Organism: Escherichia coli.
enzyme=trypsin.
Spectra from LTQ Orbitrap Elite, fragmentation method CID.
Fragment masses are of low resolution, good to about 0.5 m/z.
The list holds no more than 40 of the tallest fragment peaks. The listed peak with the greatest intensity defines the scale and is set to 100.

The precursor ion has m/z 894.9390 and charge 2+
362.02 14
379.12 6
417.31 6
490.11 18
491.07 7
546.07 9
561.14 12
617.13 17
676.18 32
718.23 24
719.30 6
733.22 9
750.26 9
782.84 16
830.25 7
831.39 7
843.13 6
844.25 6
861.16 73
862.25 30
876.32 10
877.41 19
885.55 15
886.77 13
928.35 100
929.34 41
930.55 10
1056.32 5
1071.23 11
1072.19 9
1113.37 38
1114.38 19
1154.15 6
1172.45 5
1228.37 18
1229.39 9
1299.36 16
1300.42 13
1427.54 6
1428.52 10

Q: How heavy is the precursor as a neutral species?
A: It is 1787.863 Da, since (m/z − 1.00728) × 2 gives that value.

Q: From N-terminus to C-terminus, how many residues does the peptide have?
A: A total of 16 residues.

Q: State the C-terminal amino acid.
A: Arginine, i.e. R.

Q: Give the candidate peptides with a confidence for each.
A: (-17.03)-QIHQADGQPLTAEQNR
Est. probability: 99%

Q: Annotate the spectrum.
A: 362.02 = b3, 490.11 = b4, 491.07 = b4 iso1, 546.07 = y4, 561.14 = b5, 617.13 = y5, 676.18 = b6, 718.23 = y6, 719.30 = y6 iso1, 733.22 = b7, 782.84 = y14++, 830.25 = y15-H2O++, 843.13 = b8-H2O, 861.16 = b8, 862.25 = b8 iso1, 885.55 = precursor-H2O++, 928.35 = y8, 929.34 = y8 iso1, 1056.32 = y9, 1071.23 = b10, 1072.19 = b10 iso1, 1113.37 = y10, 1114.38 = y10 iso1, 1172.45 = b11, 1228.37 = y11, 1229.39 = y11 iso1, 1299.36 = y12, 1300.42 = y12 iso1, 1427.54 = y13

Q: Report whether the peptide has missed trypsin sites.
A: No.

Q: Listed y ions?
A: y4, y5, y6, y8, y9, y10, y11, y12, y13 and y14.